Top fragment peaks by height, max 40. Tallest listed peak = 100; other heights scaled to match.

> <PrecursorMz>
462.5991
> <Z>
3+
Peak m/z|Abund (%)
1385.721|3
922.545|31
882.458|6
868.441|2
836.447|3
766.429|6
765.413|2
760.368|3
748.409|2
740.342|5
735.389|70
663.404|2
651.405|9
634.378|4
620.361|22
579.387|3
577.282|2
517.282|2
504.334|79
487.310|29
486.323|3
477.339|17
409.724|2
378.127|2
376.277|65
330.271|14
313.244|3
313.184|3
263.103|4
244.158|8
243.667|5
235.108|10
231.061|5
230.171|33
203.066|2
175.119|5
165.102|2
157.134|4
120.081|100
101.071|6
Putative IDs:
  [TMT6plex]-KFDDFQK[TMT6plex], tentative
  K[TMT6plex]FDDFQK[TMT6plex], doubtful
The site of the modification is ambiguous.
Assigned peaks, taking the likeliest candidate: y1 = 376.277 | y2 = 504.334 | y3 = 651.405 | y4 = 766.429 | b3 = 620.361 | b4 = 735.389 | b5 = 882.458 | y2-18 = 486.323 | y2-17 = 487.310 | y2-17(2+) = 244.158 | y3-17 = 634.378 | a1 = 330.271 | a2 = 477.339 | internal DD-28 = 203.066 | internal DD = 231.061 | internal FD-28 = 235.108 | internal FD = 263.103 | imm(Q) = 101.071 | imm(F) = 120.081 | intact tag = 230.171

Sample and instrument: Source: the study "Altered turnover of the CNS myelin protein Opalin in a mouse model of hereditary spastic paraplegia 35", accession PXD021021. The sample material stems from Mus musculus. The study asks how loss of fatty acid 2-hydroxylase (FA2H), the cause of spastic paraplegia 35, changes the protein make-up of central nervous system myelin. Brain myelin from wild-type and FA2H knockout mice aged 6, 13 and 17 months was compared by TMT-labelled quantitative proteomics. Sample conditions: material: brain myelin; mixed conditions: wild type and FA2H knockout at 6, 13 and 17 months. Peptides were produced with trypsin as the protease. Measurements were performed with LTQ Orbitrap Velos as the instrument. Note that fragments of known charge are reported as if singly charged.